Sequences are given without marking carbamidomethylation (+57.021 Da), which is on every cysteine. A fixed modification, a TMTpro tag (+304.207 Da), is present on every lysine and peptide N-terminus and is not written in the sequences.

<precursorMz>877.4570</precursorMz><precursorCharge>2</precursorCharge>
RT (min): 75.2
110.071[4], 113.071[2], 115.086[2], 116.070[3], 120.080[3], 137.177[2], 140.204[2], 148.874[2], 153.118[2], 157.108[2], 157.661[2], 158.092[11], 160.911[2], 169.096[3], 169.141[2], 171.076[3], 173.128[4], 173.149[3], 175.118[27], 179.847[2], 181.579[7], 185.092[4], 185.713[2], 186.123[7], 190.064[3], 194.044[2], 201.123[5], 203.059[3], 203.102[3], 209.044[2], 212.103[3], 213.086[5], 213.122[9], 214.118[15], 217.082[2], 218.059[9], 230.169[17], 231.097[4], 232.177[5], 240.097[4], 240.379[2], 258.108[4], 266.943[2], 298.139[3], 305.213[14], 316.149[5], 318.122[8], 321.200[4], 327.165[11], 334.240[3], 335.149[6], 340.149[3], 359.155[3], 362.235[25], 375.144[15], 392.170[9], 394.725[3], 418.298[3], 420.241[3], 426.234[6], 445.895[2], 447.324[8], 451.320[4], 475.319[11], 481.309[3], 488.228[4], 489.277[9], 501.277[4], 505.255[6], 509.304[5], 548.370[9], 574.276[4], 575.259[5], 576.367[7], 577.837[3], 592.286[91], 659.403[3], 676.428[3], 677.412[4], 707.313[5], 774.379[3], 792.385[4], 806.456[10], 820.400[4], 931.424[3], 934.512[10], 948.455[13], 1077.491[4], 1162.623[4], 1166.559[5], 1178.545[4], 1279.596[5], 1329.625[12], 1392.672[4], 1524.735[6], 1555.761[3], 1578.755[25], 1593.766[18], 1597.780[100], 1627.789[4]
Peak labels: 175.118 is y1, 335.149 is y2, 392.170 is y3, 505.255 is y4, 592.286 is y5, 707.313 is y6, 820.400 is y7, 948.455 is y8, 1077.491 is y9, 1178.545 is y10, 1279.596 is y11, 1392.672 is y12, 362.235 is b1, 475.319 is b2, 576.367 is b3, 677.412 is b4, 806.456 is b5, 934.512 is b6, 1162.623 is b8, 157.108 is y1-H2O, 158.092 is y1-NH3, 318.122 is y2-NH3, 375.144 is y3-NH3, 488.228 is y4-NH3, 574.276 is y5-H2O, 575.259 is y5-NH3, 931.424 is y8-NH3, 659.403 is b4-H2O, 334.240 is a1, 447.324 is a2, 548.370 is a3, 173.128 is internal SL-CO, 185.092 is internal TT-H2O, 190.064 is internal GC-CO, 201.123 is internal SL, 203.102 is internal TT, 213.086 is internal TE-H2O, 218.059 is internal GC, 231.097 is internal TE, 240.097 is internal EQ-H2O, 258.108 is internal EQ, 298.139 is internal LDS-H2O, 316.149 is internal LDS, 359.155 is internal TEQ, 305.213 is whole tag
Top hit: GITTEQLDSLGCR
Est. probability: 0.99
Modified residues: only the fixed ones
Calculated monoisotopic mass: 1752.9001 Da
Share of listed intensity explained: 52%
Backbone bonds with an ion: 12 of 12
Species: Mus musculus
Neutral mass: 1752.899 Da
Order taken from the database: none

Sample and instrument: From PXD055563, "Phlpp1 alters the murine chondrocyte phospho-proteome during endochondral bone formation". Derived from Mus musculus. The sample: material: chondrocytes; extract: total protein (unenriched); fraction: 10. Protease for the digest: trypsin. Source instrument: Orbitrap Fusion Lumos.